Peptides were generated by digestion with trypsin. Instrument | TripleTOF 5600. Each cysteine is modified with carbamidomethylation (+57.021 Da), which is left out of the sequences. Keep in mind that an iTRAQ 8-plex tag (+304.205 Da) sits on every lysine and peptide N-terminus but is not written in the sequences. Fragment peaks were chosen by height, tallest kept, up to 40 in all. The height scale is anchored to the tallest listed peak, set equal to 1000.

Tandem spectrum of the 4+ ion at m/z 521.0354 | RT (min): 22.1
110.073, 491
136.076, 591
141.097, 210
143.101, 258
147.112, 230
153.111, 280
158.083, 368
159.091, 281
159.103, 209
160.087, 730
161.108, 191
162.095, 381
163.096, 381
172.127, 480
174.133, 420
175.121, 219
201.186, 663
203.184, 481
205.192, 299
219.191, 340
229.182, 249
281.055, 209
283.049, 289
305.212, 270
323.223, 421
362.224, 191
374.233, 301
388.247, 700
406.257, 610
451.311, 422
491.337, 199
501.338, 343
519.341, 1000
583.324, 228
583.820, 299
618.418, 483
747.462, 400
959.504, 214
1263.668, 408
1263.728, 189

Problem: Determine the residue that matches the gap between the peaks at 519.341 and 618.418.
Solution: A difference of 99.077 is observed; it matches valine (V), residue mass 99.068.

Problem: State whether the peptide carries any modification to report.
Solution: No reportable modification.

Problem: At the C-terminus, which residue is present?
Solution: Lysine (K)

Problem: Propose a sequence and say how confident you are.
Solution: TIVEAPSDEDRLK [0.90]

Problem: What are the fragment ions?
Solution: 519.341 = b2 | 406.257 = b1 | 618.418 = b3 | 451.311 = y1 | 1263.668 = y8 | 747.462 = b4 | 501.338 = b2-H2O | 583.820 = y7^2+ | 305.212 = tag ion | 491.337 = a2

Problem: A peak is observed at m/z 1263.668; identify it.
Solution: m/z 1263.668 corresponds to y8, i.e. the last 8 residues (PSDEDRLK), charge 1+.

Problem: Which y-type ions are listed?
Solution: y1, y7 and y8.

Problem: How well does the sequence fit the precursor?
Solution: The calculated value is m/z 521.0479, and the resulting error is -24.0 ppm.

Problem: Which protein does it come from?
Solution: Histone PARylation factor 1 (HPF1, A0ABI7WX54), residues 254 to 266.